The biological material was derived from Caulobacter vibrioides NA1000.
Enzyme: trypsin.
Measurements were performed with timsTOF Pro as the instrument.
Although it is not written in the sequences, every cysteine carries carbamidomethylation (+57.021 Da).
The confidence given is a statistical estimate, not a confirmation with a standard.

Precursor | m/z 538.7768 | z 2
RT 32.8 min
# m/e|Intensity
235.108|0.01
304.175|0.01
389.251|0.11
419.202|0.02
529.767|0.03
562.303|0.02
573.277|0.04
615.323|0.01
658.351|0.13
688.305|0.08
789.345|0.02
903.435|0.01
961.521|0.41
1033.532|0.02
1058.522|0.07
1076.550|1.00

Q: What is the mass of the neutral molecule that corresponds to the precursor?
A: Applying (m/z − 1.00728) × 2 yields 1075.539 Da.

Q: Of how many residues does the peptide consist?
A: Number of residues: 9.

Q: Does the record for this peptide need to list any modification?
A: Modifications to report: none.

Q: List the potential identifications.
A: DFRPGDTLR
Match confidence: confident

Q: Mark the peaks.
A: [(235.108, "a2"), (304.175, "int. FR"), (389.251, "y3"), (419.202, "b3"), (529.767, "precursor-18^2"), (573.277, "b5"), (658.351, "y6"), (688.305, "b6"), (789.345, "b7"), (961.521, "y8"), (1076.550, "precursor")]

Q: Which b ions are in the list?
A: b3, b5, b6 and b7.